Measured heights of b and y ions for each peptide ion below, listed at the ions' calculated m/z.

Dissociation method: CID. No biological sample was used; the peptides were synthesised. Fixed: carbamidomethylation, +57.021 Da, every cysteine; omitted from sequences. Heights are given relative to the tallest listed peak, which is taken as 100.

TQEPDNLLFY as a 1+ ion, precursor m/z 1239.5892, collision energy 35
456.209, 2 <b(4)>
571.236, 2 <b(5)>
669.361, 4 <y(5)>
685.279, 6 <b(6)>
784.388, 2 <y(6)>
798.363, 36 <b(7)>
881.440, 76 <y(7)>
911.447, 65 <b(8)>
1010.483, 31 <y(8)>
1058.515, 100 <b(9)>

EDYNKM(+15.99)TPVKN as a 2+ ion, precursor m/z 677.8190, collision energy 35
261.156, 29 <y(2)>
360.224, 16 <y(3)>
457.277, 42 <y(4)>
474.253, 18 <y(8)++>
498.211, 5 <b(8)++>
522.183, 29 <b(4)>
547.745, 39 <b(9)++>
555.784, 100 <y(9)++>
558.325, 29 <y(5)>
611.792, 8 <b(10)++>
613.298, 55 <y(10)++>
650.278, 13 <b(5)>
705.360, 18 <y(6)>
797.313, 8 <b(6)>
833.455, 16 <y(7)>
898.361, 24 <b(7)>
947.498, 32 <y(8)>
995.414, 11 <b(8)>
1094.482, 45 <b(9)>

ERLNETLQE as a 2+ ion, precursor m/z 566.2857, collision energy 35
276.119, 40 <y(2)>
286.151, 6 <b(2)>
372.188, 6 <b(6)++>
389.203, 14 <y(3)>
399.235, 4 <b(3)>
428.730, 22 <b(7)++>
490.251, 25 <y(4)>
492.759, 100 <b(8)++>
501.764, 4 <y(8)++>
513.278, 8 <b(4)>
619.293, 6 <y(5)>
642.321, 32 <b(5)>
733.336, 2 <y(6)>
743.368, 25 <b(6)>
846.420, 6 <y(7)>
856.452, 91 <b(7)>
984.511, 50 <b(8)>

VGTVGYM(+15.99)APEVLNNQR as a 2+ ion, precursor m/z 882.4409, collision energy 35
303.178, 2 <y(2)>
357.213, 1 <b(4)>
417.220, 5 <y(3)>
531.263, 24 <y(4)>
577.298, 2 <b(6)>
644.347, 31 <y(5)>
675.827, 4 <y(11)++>
704.338, 6 <y(12)++>
724.333, 3 <b(7)>
743.416, 13 <y(6)>
753.872, 12 <y(13)++>
795.371, 14 <b(8)>
804.396, 7 <y(14)++>
832.907, 4 <y(15)++>
872.458, 3 <y(7)>
969.511, 100 <y(8)>
1021.466, 6 <b(10)>
1040.548, 48 <y(9)>
1120.534, 10 <b(11)>
1187.584, 28 <y(10)>
1233.618, 8 <b(12)>
1347.661, 3 <b(13)>
1350.647, 9 <y(11)>
1407.669, 25 <y(12)>
1461.704, 1 <b(14)>
1589.763, 2 <b(15)>

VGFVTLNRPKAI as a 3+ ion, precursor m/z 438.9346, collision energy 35
157.097, 8 <b(2)>
304.166, 7 <b(3)>
349.719, 2 <y(6)++>
403.234, 5 <b(4)>
406.261, 7 <y(7)++>
428.287, 2 <y(4)>
456.785, 31 <y(8)++>
506.319, 59 <y(9)++>
579.853, 87 <y(10)++>
584.388, 1 <y(5)>
592.351, 4 <b(11)++>
608.364, 100 <y(11)++>
617.366, 1 <b(6)>
698.431, 1 <y(6)>
731.409, 1 <b(7)>

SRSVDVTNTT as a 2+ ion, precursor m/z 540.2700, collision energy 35
221.113, 7 <y(2)>
335.156, 5 <y(3)>
430.241, 9 <b(4)>
436.204, 23 <y(4)>
480.741, 100 <b(9)++>
496.754, 2 <y(9)++>
644.336, 43 <b(6)>
745.384, 14 <b(7)>
749.368, 2 <y(7)>
836.400, 5 <y(8)>
859.427, 16 <b(8)>
960.474, 7 <b(9)>

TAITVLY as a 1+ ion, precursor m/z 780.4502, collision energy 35
286.176, 3 <b(3)>
295.165, 2 <y(2)>
387.224, 5 <b(4)>
394.234, 1 <y(3)>
486.292, 57 <b(5)>
495.281, 5 <y(4)>
599.376, 100 <b(6)>
608.365, 3 <y(5)>